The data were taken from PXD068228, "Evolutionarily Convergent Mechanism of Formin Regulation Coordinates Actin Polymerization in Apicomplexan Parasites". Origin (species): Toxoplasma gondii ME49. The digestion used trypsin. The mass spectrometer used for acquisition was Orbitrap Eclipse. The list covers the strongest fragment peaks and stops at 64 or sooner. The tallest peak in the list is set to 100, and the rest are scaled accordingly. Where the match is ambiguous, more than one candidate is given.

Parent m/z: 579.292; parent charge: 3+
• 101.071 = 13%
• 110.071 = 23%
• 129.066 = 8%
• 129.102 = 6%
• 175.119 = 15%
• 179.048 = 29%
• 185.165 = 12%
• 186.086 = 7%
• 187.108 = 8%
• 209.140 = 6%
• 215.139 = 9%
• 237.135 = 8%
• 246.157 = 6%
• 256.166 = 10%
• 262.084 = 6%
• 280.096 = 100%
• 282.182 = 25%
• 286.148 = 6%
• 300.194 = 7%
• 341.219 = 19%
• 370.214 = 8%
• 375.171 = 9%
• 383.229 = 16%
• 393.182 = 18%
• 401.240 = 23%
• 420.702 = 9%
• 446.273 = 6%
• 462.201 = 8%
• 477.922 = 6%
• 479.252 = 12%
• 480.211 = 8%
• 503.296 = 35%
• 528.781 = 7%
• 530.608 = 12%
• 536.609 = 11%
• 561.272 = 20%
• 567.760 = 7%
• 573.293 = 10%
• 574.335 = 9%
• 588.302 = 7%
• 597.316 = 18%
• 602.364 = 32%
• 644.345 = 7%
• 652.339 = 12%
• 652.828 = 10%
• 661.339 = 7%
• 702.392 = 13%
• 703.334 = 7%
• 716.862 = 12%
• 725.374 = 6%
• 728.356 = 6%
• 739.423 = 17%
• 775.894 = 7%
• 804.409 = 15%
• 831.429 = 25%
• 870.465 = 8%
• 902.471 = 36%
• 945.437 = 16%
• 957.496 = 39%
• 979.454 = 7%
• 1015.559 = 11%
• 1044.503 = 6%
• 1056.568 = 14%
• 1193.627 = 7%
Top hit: GAGTQQHVSMHVSLQR (high, 99%)
Molecular formula: C71H118N26O23S
Calculated mass: 1734.8584 Da
Backbone bonds with an ion: 12 of 15
Protein: Leucine rich repeat protein (TGME49_313370, A0A125YQX7)
Position in protein: 47-62
Stretches of unproven order: G1-A2, S13-Q15
Peak labels: a2 101.071; Imm-H 110.071; b2 129.066; y1 175.119; b3 186.086; internal-VS 187.108; internal-HV-CO 209.140; internal-HV 237.135; internal-VSL-H2O 282.182; y2-NH3 286.148; internal-VSL 300.194; y6++ 370.214; y8++ 479.252; y4 503.296; y9++ 528.781; y14+++ 536.609; b11++ 567.760; precursor-H2O+++ 573.293; y10-H2O++ 588.302; y10++ 597.316; y5 602.364; y11-H2O++ 652.339; y11-NH3++ 652.828; y11++ 661.339; y12-NH3++ 716.862; y12++ 725.374; y6 739.423; y13++ 775.894; y14++ 804.409; y7 870.465; y8 957.496; b10-H2O 979.454; y9 1056.568; y10 1193.627